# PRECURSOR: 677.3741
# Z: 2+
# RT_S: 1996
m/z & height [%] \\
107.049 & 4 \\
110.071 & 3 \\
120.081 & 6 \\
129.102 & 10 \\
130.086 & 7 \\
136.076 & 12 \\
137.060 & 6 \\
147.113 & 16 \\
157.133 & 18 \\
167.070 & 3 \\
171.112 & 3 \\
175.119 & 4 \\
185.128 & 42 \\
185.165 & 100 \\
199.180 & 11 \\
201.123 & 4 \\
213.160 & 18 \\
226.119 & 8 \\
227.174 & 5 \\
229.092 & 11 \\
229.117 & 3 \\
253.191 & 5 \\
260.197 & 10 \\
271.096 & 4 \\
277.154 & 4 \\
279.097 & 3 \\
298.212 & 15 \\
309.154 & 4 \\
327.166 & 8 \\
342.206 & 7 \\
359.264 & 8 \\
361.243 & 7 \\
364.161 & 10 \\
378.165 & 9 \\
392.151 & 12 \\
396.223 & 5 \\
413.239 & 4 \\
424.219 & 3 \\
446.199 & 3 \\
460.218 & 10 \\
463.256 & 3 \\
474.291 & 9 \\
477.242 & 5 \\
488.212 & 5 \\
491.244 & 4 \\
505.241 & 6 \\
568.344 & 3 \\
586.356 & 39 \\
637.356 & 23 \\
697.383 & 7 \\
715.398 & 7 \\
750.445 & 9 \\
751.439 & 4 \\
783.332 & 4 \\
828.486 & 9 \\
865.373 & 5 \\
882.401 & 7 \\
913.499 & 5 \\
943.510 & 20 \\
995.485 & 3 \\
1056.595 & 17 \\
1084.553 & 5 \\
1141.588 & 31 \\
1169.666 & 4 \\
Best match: VIGGNYIYDVIK
Est. probability: 0.99
PTMs: none
Monoisotopic mass: 1352.7340 Da
Mass error: -0.3 ppm
Share of listed intensity explained: 43%
Bond coverage: 8 of 11
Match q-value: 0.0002
Protein: Uncharacterized protein (PF3D7_0412200, Q9U0G8)
Position in protein: 55-66
Observed mass: 1352.734 Da
Residues the ladder does not order: V1-I2, G3-N5
Fragment ions:
ion	m/z
y1-H2O	129.10
y1-NH3	130.09
imm. Y	136.08
y1	147.11
a2	185.17
b2	213.16
int. GGN	229.09
y2	260.20
y3	359.26
int. YDV	378.17
b5-NH3	424.22
y4	474.29
y5	637.36
y6	750.45
y7	913.50
b9	995.49
y10	1141.59

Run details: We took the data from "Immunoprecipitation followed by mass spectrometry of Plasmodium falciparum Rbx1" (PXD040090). The sample analysed here came from Plasmodium falciparum 3D7. Conditions of this sample: treatment: Myc-Trap immunoprecipitation; extract: anti-Myc immunoprecipitate eluate. The protease used was trypsin. Tandem mass spectra were obtained on Q Exactive HF by means of HCD fragmentation.